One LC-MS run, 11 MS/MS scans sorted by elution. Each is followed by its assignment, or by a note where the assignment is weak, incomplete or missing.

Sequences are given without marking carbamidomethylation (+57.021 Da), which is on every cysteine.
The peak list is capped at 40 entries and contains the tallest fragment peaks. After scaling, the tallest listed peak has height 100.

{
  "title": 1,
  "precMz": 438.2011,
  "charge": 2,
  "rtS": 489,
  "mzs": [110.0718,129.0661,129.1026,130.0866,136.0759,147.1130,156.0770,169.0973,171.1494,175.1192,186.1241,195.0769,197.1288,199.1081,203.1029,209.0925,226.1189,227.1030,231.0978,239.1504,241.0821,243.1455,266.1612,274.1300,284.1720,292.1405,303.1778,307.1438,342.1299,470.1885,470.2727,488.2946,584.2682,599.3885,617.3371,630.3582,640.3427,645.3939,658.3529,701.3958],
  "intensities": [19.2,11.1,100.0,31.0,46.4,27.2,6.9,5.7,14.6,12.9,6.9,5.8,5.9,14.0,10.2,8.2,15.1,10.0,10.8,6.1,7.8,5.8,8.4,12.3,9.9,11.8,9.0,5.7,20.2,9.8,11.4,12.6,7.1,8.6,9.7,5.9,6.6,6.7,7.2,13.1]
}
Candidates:
- EPNLDCK: 45%
Annotated peaks: y1-H2O (129.1026), y1-NH3 (130.0866), y1 (147.1130), a2 (199.1081), b2-H2O (209.0925), b2 (227.1030), y2 (307.1438)

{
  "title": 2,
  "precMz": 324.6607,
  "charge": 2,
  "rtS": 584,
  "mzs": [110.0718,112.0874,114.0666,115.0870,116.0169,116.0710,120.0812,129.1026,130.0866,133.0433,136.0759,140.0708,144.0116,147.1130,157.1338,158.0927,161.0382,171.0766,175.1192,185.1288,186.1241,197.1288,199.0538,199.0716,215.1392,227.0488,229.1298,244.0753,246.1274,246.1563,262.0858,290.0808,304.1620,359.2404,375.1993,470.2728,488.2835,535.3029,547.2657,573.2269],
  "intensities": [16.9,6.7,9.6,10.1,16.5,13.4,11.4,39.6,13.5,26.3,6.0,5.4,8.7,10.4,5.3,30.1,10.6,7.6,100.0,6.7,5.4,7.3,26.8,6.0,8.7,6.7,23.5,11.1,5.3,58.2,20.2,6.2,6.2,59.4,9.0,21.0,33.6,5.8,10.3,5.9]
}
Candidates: unknown

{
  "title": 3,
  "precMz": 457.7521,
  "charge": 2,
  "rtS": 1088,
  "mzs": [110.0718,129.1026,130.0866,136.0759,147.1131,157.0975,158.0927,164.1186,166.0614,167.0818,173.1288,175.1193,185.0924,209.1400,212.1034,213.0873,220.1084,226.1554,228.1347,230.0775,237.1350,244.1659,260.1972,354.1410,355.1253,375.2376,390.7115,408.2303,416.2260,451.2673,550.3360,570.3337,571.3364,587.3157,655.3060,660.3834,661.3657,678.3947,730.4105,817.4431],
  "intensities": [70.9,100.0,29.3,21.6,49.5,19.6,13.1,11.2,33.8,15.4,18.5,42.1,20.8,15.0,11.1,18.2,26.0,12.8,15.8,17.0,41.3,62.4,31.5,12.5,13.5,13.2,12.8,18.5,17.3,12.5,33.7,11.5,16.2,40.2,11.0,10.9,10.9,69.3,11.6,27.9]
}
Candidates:
- GAVNESPLK: 40%
- PSAEELLR: 10%
The evidence is split between these peptides.
Annotated peaks, assuming the first: y1-H2O (129.1026), y1-NH3 (130.0866), y1 (147.1131), b3 (228.1347), y2 (260.1972), b7 (655.3060)

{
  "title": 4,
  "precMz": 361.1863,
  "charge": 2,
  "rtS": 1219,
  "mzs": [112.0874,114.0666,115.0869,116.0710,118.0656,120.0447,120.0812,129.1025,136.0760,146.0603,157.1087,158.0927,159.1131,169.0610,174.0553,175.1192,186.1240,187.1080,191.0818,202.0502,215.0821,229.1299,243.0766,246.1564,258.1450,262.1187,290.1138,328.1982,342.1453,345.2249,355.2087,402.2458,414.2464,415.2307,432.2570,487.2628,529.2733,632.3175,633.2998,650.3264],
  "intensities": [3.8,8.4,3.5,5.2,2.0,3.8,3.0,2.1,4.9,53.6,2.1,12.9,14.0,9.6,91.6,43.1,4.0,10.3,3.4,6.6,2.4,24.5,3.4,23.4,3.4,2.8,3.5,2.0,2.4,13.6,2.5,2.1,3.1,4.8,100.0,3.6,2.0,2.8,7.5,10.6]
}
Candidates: none found

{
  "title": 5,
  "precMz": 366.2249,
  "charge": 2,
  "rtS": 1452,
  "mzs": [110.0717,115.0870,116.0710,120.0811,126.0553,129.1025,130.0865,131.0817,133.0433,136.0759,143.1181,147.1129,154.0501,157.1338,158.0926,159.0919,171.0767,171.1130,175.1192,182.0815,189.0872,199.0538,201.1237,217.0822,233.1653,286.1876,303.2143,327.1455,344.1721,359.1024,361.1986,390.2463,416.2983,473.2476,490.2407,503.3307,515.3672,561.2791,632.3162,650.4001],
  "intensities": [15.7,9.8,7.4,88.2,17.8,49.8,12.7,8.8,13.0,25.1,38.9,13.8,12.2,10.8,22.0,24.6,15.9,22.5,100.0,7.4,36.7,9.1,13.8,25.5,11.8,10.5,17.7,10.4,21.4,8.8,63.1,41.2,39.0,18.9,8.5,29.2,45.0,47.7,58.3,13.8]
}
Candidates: unassigned

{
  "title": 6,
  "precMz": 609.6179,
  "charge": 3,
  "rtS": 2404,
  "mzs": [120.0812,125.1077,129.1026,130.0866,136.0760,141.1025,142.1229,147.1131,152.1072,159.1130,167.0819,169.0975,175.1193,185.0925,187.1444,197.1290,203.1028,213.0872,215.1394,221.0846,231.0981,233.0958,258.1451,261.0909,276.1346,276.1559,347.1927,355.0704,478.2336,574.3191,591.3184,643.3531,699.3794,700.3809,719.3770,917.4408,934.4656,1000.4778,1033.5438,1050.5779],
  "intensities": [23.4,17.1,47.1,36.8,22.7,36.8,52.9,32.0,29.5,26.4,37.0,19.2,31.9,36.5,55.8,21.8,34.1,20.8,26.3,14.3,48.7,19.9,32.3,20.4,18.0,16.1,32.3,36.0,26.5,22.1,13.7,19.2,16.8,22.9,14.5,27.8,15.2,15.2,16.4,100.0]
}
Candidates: unassigned

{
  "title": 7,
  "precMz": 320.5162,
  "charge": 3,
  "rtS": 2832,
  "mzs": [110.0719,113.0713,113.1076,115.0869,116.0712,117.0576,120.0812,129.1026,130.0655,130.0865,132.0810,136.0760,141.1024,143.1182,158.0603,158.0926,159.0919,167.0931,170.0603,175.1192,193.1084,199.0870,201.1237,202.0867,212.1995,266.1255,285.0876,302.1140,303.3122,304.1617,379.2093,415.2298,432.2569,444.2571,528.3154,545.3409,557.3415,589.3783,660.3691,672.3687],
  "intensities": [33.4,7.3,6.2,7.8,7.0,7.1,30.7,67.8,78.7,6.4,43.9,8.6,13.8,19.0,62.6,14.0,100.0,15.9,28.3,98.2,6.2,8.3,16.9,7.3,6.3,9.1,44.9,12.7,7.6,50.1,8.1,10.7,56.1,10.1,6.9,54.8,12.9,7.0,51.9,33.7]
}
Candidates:
- IWDLKER: 95%
Protein match: Pre-mRNA-processing factor 19 (Prpf19, Q99KP6)
Position in protein: 376-382
Annotated peaks: y1-NH3 (158.0926), Imm-W (159.0919), y1 (175.1192), internal-WD (302.1140), y2 (304.1617), y3-NH3 (415.2298), y3 (432.2569), y4-NH3 (528.3154), y4 (545.3409), y5 (660.3691)

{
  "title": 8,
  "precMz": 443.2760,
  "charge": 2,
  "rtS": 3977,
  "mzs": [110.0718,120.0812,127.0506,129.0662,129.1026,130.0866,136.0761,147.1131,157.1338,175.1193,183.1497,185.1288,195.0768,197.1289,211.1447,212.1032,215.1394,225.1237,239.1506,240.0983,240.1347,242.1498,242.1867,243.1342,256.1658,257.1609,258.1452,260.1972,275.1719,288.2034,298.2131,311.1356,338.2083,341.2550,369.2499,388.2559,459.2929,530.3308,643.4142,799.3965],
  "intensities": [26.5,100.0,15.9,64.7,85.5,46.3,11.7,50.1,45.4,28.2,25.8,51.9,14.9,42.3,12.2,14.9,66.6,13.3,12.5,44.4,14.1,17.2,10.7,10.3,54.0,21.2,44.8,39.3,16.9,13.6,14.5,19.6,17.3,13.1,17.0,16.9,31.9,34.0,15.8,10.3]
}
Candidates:
- ELLAALQK: 98%
Protein match: Calcium homeostasis endoplasmic reticulum protein (Cherp, Q8CGZ0)
Position in protein: 232-239
Annotated peaks: y1-H2O (129.1026), y1-NH3 (130.0866), y1 (147.1131), a2 (215.1394), b2-H2O (225.1237), b2 (243.1342), internal-LAA (256.1658), y2-H2O (257.1609), y2-NH3 (258.1452), y2 (275.1719), internal-LLA (298.2131), b3-H2O (338.2083), internal-LLAA (369.2499), y3 (388.2559), y4 (459.2929), y5 (530.3308), y6 (643.4142)

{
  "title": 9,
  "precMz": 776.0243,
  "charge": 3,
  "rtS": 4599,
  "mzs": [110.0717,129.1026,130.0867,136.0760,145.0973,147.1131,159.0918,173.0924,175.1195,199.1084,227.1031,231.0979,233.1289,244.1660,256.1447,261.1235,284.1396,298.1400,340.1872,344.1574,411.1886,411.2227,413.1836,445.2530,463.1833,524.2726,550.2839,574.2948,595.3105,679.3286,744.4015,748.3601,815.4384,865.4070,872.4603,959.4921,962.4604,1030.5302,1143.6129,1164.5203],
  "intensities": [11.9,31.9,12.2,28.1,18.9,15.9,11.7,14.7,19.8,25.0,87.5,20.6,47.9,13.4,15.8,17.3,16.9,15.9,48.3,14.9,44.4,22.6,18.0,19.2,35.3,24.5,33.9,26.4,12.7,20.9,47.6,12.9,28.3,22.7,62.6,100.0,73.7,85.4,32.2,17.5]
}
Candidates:
- TANGIADTGTPYSDPWESSSAAK: 90%
Protein match: Radial spoke head protein 4 homolog A (Rsph4a, Q8BYM7)
Position in protein: 112-134
Annotated peaks: y1-H2O (129.1026), y1-NH3 (130.0867), Imm-Y (136.0760), y3 2+ (145.0973), y1 (147.1131), Imm-W (159.0918), b2 (173.0924), b4 (344.1574), internal-PWE (413.1836), internal-PYSD (463.1833), y6 (550.2839), y7 (679.3286), y8 (865.4070), y9 (962.4604), y11 (1164.5203)

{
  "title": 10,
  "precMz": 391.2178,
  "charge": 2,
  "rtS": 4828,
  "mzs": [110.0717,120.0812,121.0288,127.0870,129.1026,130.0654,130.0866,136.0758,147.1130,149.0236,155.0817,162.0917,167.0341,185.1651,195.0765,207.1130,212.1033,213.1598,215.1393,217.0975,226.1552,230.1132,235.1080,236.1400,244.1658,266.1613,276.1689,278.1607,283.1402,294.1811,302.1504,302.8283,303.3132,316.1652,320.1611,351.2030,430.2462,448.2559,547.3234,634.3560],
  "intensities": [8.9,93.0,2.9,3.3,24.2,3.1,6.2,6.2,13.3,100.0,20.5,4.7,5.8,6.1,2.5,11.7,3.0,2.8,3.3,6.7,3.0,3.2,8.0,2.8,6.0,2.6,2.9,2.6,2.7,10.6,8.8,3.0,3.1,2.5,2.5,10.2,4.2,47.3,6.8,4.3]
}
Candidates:
- FSVPGFK: 95%
Protein match: AHNAK nucleoprotein (Ahnak, E9Q616)
Position in protein: 756-762
Annotated peaks: Imm-F (120.0812), internal-PG-CO (127.0870), y1-H2O (129.1026), y1-NH3 (130.0866), y1 (147.1130), internal-PG (155.0817), a2 (207.1130), b2-H2O (217.0975), b2 (235.1080), y2-H2O (276.1689), y2 (294.1811), internal-PGF (302.1504), b3-H2O (316.1652), y3 (351.2030), y4-H2O (430.2462), y4 (448.2559), y5 (547.3234), y6 (634.3560)

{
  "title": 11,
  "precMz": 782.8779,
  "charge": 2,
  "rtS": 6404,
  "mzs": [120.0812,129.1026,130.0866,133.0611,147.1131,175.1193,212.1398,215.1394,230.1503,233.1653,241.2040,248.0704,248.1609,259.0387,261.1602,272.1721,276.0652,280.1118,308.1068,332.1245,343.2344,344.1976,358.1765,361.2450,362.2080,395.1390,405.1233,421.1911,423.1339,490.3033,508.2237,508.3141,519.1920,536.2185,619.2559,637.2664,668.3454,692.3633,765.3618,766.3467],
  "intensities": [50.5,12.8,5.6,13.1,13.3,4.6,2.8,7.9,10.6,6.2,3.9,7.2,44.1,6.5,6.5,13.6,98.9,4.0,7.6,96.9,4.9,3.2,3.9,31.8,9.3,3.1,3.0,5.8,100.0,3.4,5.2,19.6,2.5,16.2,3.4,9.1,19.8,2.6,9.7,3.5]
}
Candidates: not identified

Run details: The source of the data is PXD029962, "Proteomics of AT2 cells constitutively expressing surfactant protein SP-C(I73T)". The sample under study is from Mus musculus. Sample details: strain: C57BL/6J; material: isolated lung alveolar type 2 cells; genotype: Sftpc I73T knock-in (I73T/CreERT). The enzyme used for digestion was trypsin. MS instrument: Q Exactive HF | fragmentation: HCD.